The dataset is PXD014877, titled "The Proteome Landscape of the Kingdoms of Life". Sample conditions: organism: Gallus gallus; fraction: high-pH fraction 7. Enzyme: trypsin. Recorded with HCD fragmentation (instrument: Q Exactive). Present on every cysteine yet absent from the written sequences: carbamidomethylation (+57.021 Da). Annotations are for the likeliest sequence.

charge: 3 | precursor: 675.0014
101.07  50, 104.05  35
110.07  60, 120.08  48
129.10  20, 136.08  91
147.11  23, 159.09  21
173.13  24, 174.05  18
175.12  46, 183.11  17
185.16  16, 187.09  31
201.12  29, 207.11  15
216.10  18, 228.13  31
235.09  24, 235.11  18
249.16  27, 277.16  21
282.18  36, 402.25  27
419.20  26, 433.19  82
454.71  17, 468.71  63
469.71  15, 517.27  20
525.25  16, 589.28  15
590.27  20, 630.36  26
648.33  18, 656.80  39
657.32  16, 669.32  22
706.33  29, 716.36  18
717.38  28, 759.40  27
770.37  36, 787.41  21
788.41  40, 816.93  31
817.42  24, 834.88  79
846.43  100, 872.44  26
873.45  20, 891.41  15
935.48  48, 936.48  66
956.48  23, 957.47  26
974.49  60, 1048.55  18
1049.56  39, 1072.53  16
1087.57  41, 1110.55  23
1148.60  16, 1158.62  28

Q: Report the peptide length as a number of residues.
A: 17 residues.

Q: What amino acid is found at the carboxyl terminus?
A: That is arginine (R).

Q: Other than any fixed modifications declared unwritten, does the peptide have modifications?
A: No modification to report.

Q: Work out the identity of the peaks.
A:
y1	175.12
y3	402.25
y4	517.27
y5	630.36
y6	759.40
y7	846.43
y8	974.49
y9	1087.57
y10	1158.62
y11++	648.33
y14++	816.93
b7++	433.19
b8++	468.71
b9++	525.25
b10++	589.28
y8-H2O	956.48
y8-NH3	957.47
y15-NH3++	872.44
a2	235.09
precursor-NH3+++	669.32
internal TV-CO	173.13
internal TV-H2O	183.11
internal TV	201.12
internal QS	216.10
internal NL	228.13
imm. Q	101.07
imm. M	104.05
imm. H	110.07

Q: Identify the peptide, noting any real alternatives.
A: MMQHTVHALQSELDNLR
Probability correct: 0.99